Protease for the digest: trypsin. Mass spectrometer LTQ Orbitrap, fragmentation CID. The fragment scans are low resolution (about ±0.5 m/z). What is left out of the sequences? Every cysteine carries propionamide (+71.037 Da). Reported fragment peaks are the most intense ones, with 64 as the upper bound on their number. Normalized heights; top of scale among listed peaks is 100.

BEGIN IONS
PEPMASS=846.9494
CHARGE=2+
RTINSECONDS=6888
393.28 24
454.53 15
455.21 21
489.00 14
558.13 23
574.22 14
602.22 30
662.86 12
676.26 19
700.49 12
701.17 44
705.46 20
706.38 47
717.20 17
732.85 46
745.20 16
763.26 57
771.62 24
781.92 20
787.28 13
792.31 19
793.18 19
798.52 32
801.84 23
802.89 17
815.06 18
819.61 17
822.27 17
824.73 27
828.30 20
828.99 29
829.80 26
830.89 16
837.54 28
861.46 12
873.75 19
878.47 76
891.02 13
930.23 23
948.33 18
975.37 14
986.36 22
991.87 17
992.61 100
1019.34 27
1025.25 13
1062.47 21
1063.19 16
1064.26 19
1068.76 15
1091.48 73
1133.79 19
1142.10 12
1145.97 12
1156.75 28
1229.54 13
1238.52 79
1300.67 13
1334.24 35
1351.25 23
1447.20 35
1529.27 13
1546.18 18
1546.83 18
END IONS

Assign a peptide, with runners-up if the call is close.
1. DIIIFVNDPDSAFVK - confident

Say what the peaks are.
y3 393.28
b4 455.21
a5 574.22
b5 602.22
y12^2 676.26
b6 701.17
y13^2 732.85
y7-18 745.20
y7 763.26
y8 878.47
b8 930.23
y9-17 975.37
y9 992.61
y10 1091.48
b11 1229.54
y11 1238.52
b12 1300.67
b14 1546.83

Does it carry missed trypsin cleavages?
There are none.